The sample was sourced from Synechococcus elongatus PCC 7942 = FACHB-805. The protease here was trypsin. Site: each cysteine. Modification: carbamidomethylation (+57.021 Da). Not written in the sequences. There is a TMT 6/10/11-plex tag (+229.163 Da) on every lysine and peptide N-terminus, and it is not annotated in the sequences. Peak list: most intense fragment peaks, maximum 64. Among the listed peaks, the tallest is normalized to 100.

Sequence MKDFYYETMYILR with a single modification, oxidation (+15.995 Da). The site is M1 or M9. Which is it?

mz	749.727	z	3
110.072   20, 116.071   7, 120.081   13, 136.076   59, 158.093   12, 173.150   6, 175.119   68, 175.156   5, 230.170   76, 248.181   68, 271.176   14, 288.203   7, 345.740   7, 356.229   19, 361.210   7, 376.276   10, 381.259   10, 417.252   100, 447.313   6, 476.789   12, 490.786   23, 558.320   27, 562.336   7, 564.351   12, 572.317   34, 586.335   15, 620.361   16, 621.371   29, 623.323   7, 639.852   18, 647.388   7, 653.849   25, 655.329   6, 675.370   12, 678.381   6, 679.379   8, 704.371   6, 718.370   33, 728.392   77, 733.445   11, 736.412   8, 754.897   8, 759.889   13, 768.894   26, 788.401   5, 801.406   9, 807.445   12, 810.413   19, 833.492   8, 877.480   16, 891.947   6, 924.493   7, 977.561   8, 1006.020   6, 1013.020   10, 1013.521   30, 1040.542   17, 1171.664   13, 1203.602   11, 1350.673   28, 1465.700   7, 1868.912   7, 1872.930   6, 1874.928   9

The assignment to M9 agrees with b3++ at 417.252, b5++ at 572.317 and b7++ at 718.370, while the assignment to M1 does not. Site = M9; peptide = MKDFYYETM(+15.99)YILR.

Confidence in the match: 99%
Peak identities:
immonium F: 120.081
immonium Y: 136.076
y1-NH3: 158.093
y1: 175.119
tag ion: 230.170
y2-NH3: 271.176
y2: 288.203
b1: 361.210
b3++: 417.252
b4++: 490.786
y4: 564.351
b5++: 572.317
KDF internal: 620.361
y5-CH4SO: 647.388
b6++: 653.849
b7++: 718.370
precursor-CH4SO+++: 728.392
b8-H2O++: 759.889
b8++: 768.894
b3: 833.492
y7-CH4SO: 877.480
y8-CH4SO: 1040.542
y9-CH4SO: 1203.602
y10-CH4SO: 1350.673
y11-CH4SO: 1465.700